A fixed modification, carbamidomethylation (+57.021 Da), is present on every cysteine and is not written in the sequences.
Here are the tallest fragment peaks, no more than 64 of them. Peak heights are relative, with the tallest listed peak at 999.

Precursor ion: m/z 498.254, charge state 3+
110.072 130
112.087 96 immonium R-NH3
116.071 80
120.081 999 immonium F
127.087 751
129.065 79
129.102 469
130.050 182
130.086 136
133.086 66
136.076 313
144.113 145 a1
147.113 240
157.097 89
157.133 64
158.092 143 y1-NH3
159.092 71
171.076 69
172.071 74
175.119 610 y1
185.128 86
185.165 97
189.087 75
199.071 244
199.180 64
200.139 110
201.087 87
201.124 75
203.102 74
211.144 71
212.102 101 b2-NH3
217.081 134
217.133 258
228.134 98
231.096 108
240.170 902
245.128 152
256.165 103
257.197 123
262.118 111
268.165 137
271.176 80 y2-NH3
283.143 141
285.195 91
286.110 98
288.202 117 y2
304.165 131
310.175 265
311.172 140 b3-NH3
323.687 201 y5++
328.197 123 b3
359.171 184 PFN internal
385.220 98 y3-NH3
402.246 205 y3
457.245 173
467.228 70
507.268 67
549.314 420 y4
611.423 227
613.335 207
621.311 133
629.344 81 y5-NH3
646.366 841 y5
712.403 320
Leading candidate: K(carb)GVSSESEPFNLR
Posterior probability: 45%
Alternatives: (carb)-KGVSSESEPFNLR 40%
The doubt is over which residue is modified.

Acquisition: Peptides were produced with trypsin as the protease. Tandem mass spectra were obtained by HCD.